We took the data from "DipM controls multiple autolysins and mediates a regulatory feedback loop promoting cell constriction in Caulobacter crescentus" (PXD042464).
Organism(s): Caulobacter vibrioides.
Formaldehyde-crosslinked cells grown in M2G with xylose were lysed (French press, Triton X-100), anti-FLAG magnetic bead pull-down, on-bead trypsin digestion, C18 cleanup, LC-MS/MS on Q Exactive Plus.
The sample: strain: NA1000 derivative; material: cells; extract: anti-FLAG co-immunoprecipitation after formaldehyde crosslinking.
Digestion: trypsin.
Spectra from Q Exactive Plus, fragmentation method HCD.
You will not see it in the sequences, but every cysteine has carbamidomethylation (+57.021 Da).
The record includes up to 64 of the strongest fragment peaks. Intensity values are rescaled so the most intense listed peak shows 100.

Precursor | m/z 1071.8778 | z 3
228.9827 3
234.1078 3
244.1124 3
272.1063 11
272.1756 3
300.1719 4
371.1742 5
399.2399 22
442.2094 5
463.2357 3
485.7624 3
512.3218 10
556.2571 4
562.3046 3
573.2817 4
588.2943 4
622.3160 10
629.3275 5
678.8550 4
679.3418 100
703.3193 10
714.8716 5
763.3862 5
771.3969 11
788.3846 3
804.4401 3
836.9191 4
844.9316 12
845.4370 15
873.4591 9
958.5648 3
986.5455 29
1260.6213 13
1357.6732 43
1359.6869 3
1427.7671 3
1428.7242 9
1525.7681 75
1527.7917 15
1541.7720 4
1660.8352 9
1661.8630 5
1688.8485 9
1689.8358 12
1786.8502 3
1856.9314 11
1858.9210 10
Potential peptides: unknown